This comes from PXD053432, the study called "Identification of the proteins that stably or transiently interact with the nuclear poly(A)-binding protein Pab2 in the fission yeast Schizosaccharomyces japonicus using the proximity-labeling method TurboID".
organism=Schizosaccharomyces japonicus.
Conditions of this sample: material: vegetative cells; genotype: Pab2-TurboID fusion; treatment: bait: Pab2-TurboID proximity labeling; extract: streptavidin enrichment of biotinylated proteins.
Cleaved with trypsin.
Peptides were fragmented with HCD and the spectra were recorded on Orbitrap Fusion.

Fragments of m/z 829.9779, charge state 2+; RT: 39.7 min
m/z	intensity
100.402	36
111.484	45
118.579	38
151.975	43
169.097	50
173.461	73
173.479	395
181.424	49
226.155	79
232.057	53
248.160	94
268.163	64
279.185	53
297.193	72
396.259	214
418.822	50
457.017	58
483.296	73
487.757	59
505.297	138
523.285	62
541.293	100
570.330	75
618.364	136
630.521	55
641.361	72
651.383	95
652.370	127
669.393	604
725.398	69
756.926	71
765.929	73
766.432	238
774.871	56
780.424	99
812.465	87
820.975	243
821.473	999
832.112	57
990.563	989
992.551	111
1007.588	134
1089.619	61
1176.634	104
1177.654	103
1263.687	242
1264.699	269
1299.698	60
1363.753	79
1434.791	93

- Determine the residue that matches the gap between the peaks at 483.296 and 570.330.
  gap=87.034; residue=serine (S); residue mass=87.032

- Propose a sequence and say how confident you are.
  * KPAVSSVPIQFGSITK - 99%

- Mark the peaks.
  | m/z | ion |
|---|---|
| 248.160 | y2 |
| 505.297 | y5 |
| 652.370 | y6 |
| 780.424 | y7 |
| 990.563 | y9 |
| 1089.619 | y10 |
| 1263.687 | y12 |
| 765.929 | y15(2+) |
| 226.155 | b2 |
| 297.193 | b3 |
| 396.259 | b4 |
| 483.296 | b5 |
| 570.330 | b6 |
| 669.393 | b7 |
| 1007.588 | b10 |
| 756.926 | b15(2+) |
| 279.185 | b3-H2O |
| 651.383 | b7-H2O |
| 820.975 | p-H2O(2+) |
| 821.473 | p-NH3(2+) |
| 169.097 | int. PA |
| 268.163 | int. PAV |
| 1264.699 | y12 13C |

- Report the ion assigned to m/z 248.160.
  Peak m/z 248.160 -> y2: the last 2 residues (TK), charge 1+.

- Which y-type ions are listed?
  y2, y5, y6, y7, y9, y10, y12 and y15.